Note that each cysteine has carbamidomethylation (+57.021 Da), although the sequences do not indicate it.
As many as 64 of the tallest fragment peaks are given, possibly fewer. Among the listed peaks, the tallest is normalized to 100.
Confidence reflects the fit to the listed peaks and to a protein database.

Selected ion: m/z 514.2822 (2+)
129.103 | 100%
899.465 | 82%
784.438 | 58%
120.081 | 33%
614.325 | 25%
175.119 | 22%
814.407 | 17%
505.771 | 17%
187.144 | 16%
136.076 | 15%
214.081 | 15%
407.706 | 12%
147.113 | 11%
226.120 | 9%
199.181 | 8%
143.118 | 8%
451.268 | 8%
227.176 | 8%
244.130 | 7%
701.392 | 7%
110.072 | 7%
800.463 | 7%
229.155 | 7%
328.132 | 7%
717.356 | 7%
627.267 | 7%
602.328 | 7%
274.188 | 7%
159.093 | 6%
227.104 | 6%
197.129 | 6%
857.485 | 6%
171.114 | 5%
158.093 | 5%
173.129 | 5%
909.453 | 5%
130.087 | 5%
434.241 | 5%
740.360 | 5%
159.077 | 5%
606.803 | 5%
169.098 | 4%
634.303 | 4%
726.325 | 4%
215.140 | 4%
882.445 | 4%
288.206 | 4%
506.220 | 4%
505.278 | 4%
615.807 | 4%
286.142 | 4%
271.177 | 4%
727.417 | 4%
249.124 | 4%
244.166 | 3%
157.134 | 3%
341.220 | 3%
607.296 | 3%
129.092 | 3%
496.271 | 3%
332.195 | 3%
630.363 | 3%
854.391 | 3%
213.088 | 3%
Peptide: KDGLYYLR
Estimated confidence: secure, 99%
Mods: none
Formula: C48H74N12O13
Theoretical neutral mass: 1026.5498 Da
Matched intensity: 40%
Bonds covered: 6 of 7
Species: Danio rerio
Marked peaks: [(136.076, "imm Y"), (143.118, "GL-CO internal"), (158.093, "y1-NH3"), (171.114, "GL internal"), (175.119, "y1"), (226.120, "b2-H2O"), (227.104, "b2-NH3"), (244.130, "b2"), (271.177, "y2-NH3"), (286.142, "DGL internal"), (288.206, "y2"), (434.241, "y3-NH3"), (451.268, "y3"), (505.278, "prec-H2O 2+"), (505.771, "prec-NH3 2+"), (727.417, "y5"), (740.360, "b6"), (784.438, "y6"), (882.445, "y7-NH3"), (899.465, "y7")]

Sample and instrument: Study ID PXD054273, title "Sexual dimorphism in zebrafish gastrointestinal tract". Biological source: Danio rerio. The sample: material: gastrointestinal tract. Peptides were produced with trypsin as the protease. The peptide ions were fragmented by HCD; the mass spectrometer was Q Exactive HF.